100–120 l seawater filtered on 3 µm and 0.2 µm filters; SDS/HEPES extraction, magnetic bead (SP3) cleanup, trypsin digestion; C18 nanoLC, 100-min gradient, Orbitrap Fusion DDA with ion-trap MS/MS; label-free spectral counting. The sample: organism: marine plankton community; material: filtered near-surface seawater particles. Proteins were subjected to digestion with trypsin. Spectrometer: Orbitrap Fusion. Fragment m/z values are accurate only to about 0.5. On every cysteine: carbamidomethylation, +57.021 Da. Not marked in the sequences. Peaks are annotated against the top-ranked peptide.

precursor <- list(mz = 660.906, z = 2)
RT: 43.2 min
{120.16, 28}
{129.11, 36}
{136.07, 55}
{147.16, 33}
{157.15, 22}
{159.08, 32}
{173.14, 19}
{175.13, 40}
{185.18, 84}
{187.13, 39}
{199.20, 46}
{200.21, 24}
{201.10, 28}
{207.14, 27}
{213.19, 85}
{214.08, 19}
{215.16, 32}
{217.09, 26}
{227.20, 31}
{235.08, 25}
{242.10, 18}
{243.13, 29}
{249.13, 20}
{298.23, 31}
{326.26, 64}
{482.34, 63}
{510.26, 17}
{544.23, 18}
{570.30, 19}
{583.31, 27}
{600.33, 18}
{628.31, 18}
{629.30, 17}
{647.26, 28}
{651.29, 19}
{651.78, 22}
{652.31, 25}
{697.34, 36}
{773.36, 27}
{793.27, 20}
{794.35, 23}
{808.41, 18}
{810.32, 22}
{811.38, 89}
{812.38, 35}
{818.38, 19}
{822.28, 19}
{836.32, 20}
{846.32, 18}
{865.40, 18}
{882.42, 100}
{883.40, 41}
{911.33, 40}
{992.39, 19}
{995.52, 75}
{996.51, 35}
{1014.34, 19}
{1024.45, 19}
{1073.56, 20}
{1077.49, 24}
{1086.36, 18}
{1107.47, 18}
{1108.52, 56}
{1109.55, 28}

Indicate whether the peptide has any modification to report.
The answer is no.

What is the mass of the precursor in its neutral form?
It comes to 1319.797 Da, via (m/z − 1.00728) × 2.

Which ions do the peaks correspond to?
[(175.13, "y1"), (482.34, "y4"), (583.31, "y5"), (697.34, "y6"), (811.38, "y7"), (882.42, "y8"), (995.52, "y9"), (1108.52, "y10"), (213.19, "b2"), (326.26, "b3"), (510.26, "b5"), (157.15, "y1-H2O"), (794.35, "y7-NH3"), (865.40, "y8-NH3"), (185.18, "a2"), (298.23, "a3"), (651.78, "p-H2O++"), (812.38, "y7 isotope"), (883.40, "y8 isotope"), (996.51, "y9 isotope"), (1109.55, "y10 isotope")]

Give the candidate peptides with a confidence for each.
LVILANNTPPLR (prob. 99%)

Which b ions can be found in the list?
b2, b3 and b5.

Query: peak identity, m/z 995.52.
That peak, m/z 995.52, is y9: the last 9 residues (LANNTPPLR), charge 1+.